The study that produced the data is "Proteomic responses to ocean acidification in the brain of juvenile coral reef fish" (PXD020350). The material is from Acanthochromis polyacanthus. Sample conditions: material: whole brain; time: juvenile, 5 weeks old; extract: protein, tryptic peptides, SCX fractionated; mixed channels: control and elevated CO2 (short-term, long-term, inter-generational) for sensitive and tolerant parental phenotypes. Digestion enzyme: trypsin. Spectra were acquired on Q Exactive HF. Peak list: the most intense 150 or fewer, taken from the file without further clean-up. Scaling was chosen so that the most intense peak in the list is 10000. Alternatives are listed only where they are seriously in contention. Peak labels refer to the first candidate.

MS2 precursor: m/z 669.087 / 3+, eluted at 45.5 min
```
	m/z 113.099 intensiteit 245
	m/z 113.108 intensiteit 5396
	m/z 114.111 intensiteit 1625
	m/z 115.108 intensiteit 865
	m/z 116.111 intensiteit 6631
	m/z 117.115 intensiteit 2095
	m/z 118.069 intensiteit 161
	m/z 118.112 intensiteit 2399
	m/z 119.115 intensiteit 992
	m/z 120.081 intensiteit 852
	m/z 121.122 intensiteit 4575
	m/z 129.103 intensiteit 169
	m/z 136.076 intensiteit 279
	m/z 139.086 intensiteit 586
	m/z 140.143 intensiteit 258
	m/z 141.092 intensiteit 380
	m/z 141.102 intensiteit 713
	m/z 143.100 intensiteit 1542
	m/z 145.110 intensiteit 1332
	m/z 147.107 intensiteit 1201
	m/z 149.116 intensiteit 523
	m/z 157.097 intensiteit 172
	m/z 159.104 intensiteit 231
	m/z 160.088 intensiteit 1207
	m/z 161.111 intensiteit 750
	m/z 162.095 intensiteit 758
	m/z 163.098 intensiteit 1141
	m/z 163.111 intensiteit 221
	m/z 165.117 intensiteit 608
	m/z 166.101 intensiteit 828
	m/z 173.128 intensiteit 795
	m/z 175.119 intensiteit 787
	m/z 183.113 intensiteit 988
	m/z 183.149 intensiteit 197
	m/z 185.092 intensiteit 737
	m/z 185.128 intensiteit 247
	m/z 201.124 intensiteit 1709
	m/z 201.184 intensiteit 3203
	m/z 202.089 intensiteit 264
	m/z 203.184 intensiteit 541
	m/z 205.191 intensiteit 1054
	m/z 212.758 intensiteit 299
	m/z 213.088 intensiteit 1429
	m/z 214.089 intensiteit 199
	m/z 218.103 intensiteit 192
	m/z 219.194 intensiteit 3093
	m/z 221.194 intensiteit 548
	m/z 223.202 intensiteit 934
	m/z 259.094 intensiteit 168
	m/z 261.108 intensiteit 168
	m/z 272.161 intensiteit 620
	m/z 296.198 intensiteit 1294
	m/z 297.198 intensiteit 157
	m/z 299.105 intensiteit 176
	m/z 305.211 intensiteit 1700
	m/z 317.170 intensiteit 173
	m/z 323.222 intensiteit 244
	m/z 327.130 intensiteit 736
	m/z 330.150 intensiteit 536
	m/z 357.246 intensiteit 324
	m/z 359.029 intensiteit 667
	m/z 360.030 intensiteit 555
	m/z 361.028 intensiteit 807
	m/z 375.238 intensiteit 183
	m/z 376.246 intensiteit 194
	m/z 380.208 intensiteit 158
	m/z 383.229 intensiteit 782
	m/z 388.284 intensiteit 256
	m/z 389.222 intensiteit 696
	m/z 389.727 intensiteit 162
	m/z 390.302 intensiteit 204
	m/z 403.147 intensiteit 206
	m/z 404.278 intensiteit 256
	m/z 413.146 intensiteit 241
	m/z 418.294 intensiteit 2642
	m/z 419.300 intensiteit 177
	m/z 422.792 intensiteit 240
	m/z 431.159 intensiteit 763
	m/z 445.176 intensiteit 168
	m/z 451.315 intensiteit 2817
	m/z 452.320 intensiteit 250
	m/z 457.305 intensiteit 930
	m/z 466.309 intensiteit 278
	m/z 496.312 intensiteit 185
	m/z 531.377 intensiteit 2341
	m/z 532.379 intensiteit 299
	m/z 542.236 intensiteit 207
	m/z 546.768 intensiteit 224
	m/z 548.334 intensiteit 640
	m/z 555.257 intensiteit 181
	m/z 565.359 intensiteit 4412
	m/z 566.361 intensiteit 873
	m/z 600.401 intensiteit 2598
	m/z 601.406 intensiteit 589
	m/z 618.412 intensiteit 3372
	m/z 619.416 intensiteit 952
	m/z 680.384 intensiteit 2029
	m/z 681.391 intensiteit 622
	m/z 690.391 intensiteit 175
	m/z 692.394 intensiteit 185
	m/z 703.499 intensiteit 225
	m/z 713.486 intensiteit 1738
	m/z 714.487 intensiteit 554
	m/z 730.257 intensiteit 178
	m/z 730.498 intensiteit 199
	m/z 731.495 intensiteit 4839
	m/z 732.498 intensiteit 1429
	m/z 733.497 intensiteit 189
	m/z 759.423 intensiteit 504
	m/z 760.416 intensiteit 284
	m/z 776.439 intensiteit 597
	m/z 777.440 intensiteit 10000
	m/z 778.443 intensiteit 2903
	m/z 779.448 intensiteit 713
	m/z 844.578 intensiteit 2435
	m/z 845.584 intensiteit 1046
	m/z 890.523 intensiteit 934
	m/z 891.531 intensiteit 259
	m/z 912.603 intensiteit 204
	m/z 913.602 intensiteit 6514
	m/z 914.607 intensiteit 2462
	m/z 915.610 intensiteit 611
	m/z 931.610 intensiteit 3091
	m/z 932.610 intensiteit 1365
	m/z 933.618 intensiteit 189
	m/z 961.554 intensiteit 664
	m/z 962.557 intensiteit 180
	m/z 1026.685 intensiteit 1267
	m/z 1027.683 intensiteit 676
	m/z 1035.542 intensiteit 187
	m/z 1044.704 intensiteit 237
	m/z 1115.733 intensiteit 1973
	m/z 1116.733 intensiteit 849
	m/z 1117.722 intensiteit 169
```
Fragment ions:
ion	m/z
y1+	451.315
y2+	565.359
y3+	680.384
y4+	777.440
y4++	389.222
y5+	890.523
y6+	961.554
b1+	418.294
b2+	531.377
b3+	618.412
b4+	731.495
b5+	844.578
b6+	931.610
b7+	1044.704
b8+	1115.733
y2-NH3+	548.334
y4-H2O+	759.423
y4-NH3+	760.416
b3-H2O+	600.401
b4-H2O+	713.486
b6-H2O+	913.602
b7-H2O+	1026.685
a1+	390.302
a4+	703.499
int(LS-CO)	173.128
int(LS-H2O)	183.113
int(PD-CO)	185.092
int(IA)	185.128
int(LS)	201.124
int(PD)	213.088
int(SIA)	272.161
int(PDN)	327.130
intact tag	305.211
reporter ion	113.108
reporter ion	114.111
reporter ion	115.108
reporter ion	116.111
reporter ion	117.115
reporter ion	118.112
reporter ion	119.115
reporter ion	121.122
int(PD) M+1	214.089
y4++ M+1	389.727
b1+ M+1	419.300
y1+ M+1	452.320
b2+ M+1	532.379
y2+ M+1	566.361
b3-H2O+ M+1	601.406
b3+ M+1	619.416
y3+ M+1	681.391
b4-H2O+ M+1	714.487
b4+ M+1	732.498
b4+ M+2	733.497
y4+ M+1	778.443
y4+ M+2	779.448
b5+ M+1	845.584
y5+ M+1	891.531
b6-H2O+ M+1	914.607
b6-H2O+ M+2	915.610
b6+ M+1	932.610
b6+ M+2	933.618
y6+ M+1	962.557
b7-H2O+ M+1	1027.683
b8+ M+1	1116.733
Candidates:
#1 (itraq8)-LLSLISIALPDNK(itraq8), firm
Mods: an iTRAQ 8-plex tag on the N-terminus and an iTRAQ 8-plex tag on K13
Formula: C78[13C]14H161N21[15N]2O25
Calculated mass: 2004.2444 Da
Order taken from the database: none